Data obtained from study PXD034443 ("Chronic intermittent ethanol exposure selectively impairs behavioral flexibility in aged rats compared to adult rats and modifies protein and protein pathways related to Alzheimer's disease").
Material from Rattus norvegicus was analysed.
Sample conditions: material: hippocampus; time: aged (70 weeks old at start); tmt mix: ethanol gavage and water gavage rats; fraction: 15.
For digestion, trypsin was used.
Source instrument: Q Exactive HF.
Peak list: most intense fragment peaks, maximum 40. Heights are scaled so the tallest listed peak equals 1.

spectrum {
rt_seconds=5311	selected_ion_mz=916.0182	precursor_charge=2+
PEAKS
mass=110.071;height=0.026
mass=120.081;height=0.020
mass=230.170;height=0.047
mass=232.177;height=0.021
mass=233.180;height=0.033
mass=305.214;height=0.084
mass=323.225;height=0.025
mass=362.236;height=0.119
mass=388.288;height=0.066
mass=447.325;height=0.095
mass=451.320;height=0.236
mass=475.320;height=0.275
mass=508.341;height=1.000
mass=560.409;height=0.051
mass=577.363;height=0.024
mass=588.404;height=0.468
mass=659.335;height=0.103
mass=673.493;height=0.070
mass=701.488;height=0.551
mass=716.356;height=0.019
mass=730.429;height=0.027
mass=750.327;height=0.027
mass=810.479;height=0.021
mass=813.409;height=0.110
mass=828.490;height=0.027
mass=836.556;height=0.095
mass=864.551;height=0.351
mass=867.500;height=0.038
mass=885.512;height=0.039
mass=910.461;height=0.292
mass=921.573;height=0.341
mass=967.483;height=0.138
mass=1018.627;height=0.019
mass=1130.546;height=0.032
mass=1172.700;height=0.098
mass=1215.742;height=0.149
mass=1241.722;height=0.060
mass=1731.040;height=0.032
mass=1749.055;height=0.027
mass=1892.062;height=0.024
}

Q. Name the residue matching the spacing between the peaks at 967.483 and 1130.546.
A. The interval measures 163.063 and matches tyrosine (Y), residue mass 163.063.

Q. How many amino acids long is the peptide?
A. A total of 12 residues.

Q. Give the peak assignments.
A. y1 451.320 | y2 508.341 | y3 659.335 | y4 716.356 | y5 813.409 | y6 910.461 | y7 967.483 | y8 1130.546 | b1 362.236 | b2 475.320 | b3 588.404 | b4 701.488 | b5 864.551 | b6 921.573 | b7 1018.627 | b9 1172.700 | a2 447.325 | a3 560.409 | a4 673.493 | a5 836.556 | intact tag 305.214

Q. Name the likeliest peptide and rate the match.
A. [+304.2071]-GILLYGPPGC[+47.9847]GK[+304.2071]
Match probability: 0.90
Also possible: nothing close

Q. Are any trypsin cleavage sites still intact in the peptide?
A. Count: 0.

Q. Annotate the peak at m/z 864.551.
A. m/z 864.551 = b5; the first 5 residues (GILLY), charge 1+.